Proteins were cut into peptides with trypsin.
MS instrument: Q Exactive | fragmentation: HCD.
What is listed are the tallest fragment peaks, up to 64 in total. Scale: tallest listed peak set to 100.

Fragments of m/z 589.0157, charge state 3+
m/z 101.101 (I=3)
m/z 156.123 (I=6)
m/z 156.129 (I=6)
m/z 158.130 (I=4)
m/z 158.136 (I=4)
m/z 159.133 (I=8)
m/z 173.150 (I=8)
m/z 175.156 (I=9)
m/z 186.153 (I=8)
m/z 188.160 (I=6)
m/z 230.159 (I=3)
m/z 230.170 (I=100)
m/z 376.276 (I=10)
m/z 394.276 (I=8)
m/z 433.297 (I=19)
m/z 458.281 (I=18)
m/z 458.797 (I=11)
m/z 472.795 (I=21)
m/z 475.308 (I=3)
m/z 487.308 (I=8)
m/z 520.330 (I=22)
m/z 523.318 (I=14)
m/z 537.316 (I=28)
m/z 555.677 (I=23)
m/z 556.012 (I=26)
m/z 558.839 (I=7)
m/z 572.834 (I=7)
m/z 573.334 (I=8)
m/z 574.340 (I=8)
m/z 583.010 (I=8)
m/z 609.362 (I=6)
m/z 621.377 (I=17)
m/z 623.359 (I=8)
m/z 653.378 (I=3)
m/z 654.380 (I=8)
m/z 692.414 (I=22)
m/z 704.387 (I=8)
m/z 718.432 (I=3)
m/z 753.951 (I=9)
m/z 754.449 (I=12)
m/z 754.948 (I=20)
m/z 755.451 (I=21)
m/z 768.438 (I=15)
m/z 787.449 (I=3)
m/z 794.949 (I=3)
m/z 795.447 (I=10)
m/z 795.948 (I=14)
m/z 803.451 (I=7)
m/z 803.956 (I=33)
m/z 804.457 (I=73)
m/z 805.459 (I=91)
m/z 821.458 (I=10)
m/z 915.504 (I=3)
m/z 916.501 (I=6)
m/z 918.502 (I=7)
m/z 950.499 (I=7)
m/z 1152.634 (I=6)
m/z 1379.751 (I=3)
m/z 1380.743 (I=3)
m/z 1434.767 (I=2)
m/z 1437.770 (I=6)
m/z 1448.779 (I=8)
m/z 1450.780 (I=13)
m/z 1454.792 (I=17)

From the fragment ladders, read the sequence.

The precursor's neutral mass is 1764.025 Da, given m/z 589.0157 and charge 3+.

We read the y series from the C-terminus, starting from water plus a proton (19.018):
y1 376.276: +357.258 = K(+229.16)
y2 433.297: +57.021 = G
y3 520.330: +87.033 = S
y4 621.377: +101.047 = T
y5 692.414: +71.037 = A
y6 821.458: +129.044 = E
y7 950.499: +129.041 = E
The whole peptide (MH+) lies 814.53 above the last y ion, matching an open gap

From these steps alone: [814.53 Da]EEATSGK(+229.16).

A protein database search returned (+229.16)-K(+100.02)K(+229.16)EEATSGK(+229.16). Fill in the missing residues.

814.53 = (+229.16)-K(+100.02)K(+229.16) (calculated 814.532)
Its calculated mass is 1764.024 Da, and the precursor gives 1764.025.

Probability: 90%
Peak assignments: 376.276 y1+ +K(+229.16), 433.297 y2+ +G, 520.330 y3+ +S, 621.377 y4+ +T, 692.414 y5+ +A, 821.458 y6+ +E, 950.499 y7+ +E, 654.380 y8++ +K(+229.16), 458.281 b1+ +(+229.16)-K(+100.02), 472.795 b3++ +K(+229.16)E, 537.316 b4++ +E, 572.834 b5++ +A, 623.359 b6++ +T, 803.451 y6-H2O+, 583.010 precursor-H2O+++, 230.170 intact tag, 573.334 b5++ M+1